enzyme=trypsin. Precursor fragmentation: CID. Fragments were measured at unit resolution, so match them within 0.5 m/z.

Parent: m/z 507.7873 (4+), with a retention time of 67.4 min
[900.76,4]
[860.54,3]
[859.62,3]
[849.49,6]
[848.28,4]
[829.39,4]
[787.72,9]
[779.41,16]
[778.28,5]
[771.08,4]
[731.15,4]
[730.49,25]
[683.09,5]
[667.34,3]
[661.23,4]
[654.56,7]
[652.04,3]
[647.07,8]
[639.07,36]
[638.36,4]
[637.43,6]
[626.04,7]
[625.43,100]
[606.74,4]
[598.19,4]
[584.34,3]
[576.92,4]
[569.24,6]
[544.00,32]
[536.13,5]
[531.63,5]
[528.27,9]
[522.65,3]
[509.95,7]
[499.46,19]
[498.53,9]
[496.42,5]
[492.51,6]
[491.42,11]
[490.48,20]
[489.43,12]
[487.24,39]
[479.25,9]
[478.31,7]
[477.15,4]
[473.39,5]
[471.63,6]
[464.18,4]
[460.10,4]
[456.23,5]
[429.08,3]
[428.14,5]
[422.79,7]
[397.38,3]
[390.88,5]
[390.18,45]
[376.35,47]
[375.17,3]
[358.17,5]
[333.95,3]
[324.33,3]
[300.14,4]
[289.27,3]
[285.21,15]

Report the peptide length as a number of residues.
The peptide has 17 residues.

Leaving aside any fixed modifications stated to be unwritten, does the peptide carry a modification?
None to report.

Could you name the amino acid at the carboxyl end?
Lysine, symbol K.

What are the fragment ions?
544.00 (y(9)++); 625.43 (y(10)++ +Y); 730.49 (y(12)++ +PL); 787.72 (y(13)++ +D); 639.07 (y(16)+++ +PKD); 569.24 (b(5)); 285.21 (b(5)++); 779.41 (b(7) +PL); 390.18 (b(7)++); 528.27 (b(9)++ +YI); 487.24 (y(4) or y(8)++)

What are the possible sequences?
LPKDDPLYIELDEIVKK (prob. 99%)

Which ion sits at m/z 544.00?
Ion: y(9)++. m/z: 544.00. Corresponds to the last 9 residues (IELDEIVKK), charge 2+.

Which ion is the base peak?
m/z 625.43 is identified as y(10)++, representing the last 10 residues (YIELDEIVKK), charge 2+.

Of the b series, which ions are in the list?
b5, b7 and b9.

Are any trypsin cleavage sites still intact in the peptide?
2, namely after K3 and K16.